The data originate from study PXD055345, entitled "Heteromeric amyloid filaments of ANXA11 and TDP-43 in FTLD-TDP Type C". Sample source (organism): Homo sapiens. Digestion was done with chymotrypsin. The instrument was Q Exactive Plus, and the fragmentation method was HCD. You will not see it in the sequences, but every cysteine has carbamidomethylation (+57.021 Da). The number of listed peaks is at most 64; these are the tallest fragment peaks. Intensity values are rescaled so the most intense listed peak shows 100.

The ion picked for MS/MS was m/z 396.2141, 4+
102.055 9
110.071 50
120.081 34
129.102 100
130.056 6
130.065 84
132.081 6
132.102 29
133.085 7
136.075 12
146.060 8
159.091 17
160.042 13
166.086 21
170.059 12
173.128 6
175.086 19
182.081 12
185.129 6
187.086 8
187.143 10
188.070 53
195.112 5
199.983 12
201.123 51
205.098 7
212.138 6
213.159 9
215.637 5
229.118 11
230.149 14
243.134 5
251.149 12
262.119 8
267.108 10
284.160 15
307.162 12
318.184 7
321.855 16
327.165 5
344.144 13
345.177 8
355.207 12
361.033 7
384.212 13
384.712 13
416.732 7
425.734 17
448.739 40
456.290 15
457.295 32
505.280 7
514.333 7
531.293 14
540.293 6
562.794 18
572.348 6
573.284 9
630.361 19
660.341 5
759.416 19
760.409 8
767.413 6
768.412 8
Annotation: 102.06 -> Imm-E; 110.07 -> Imm-H; 159.09 -> Imm-W; 187.09 -> y1-H2O+; 205.10 -> y1+; 212.14 -> b2-H2O+; 230.15 -> b2+; 262.12 -> y2+; 327.17 -> b3-H2O+; 344.14 -> int(DID); 345.18 -> b3+; 448.74 -> y7++; 505.28 -> y8++; 562.79 -> y9++; 573.28 -> b5+; 630.36 -> y5+; 759.42 -> y6+
Top candidate: TKDIDIHEVRIGW
Reliability: 0.99
Chemical formula: C71H112N20O21 | Error: -2.4 ppm | Matched intensity: 25% | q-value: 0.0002 | Protein: Heterogeneous nuclear ribonucleoprotein U (HNRNPU, Q00839) | Residues: 351-363 | Neutral mass: 1580.827 Da